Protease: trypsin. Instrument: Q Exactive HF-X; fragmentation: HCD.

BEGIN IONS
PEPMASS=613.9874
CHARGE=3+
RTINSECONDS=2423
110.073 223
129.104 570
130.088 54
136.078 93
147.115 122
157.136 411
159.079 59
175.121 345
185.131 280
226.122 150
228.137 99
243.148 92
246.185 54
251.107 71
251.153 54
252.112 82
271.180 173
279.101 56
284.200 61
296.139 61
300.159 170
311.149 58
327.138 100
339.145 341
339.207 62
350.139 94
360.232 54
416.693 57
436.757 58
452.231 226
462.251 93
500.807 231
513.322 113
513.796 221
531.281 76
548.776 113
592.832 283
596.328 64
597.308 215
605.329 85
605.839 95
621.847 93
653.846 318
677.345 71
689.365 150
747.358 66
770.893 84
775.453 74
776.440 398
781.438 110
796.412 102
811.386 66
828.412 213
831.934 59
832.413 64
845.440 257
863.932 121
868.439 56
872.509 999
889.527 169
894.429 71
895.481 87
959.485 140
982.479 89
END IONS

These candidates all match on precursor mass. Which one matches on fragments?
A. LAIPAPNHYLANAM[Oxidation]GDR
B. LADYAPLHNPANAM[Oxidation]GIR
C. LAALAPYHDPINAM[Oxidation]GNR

B, i.e. LADYAPLHNPANAM[Oxidation]GIR. b and y ions matched to peaks: 4 for A, 12 for B and 4 for C.

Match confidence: 0.99
Peak identities: {"157.136": "a2", "175.121": "y1", "653.846": "y12++", "185.131": "b2", "845.440": "y8", "110.073": "Imm-H", "828.412": "y15++", "271.180": "y2-NH3", "300.159": "b3", "689.365": "y13++", "959.485": "y9", "863.932": "y16++", "548.776": "y10++", "781.438": "y8-CH4SO", "796.412": "y15-CH4SO++", "350.139": "int. ADY", "462.251": "int. PLHN", "621.847": "y12-CH4SO++", "136.078": "Imm-Y", "895.481": "y9-CH4SO", "770.893": "y14++", "677.345": "y6", "831.934": "y16-CH4SO++"}